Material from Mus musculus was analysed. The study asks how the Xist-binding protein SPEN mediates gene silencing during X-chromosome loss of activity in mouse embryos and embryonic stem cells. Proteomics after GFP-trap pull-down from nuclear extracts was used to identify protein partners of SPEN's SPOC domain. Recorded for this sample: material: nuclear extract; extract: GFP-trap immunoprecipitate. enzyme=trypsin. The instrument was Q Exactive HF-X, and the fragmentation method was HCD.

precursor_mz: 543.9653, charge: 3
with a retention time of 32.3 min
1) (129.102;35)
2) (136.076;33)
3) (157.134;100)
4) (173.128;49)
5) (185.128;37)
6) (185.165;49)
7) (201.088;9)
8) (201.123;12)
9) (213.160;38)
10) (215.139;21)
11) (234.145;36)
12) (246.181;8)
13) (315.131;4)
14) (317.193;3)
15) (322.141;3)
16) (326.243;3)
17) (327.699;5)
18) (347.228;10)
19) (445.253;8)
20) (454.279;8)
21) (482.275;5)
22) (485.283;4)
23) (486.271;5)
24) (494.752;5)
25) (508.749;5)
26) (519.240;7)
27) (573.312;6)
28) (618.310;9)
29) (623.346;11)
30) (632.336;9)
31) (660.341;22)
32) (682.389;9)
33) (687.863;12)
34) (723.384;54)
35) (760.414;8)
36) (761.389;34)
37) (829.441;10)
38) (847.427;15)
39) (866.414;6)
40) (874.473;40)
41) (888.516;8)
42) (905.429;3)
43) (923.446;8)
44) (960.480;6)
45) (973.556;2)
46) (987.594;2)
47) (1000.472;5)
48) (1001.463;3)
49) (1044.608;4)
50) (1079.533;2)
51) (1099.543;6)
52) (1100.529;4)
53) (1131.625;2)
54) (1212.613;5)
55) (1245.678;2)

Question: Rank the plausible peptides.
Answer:
1. ALAENSGVKANEVISK: high

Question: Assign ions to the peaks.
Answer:
234.145	y2
347.228	y3
760.414	y7
888.516	y8
987.594	y9
1044.608	y10
1131.625	y11
1245.678	y12
623.346	y12^2+
687.863	y13^2+
723.384	y14^2+
185.128	b2
129.102	y1-18
215.139	y4-17^2+
485.283	y9-18^2+
157.134	a2
315.131	int. AEN
Apparently also in the isolation window: LVLTSQAQAR, charge 2, m/z 543.82; its peaks: b2 213.160, b3 326.243, y4 445.253, y5 573.312, y6 660.341, y7 761.389, y8 874.473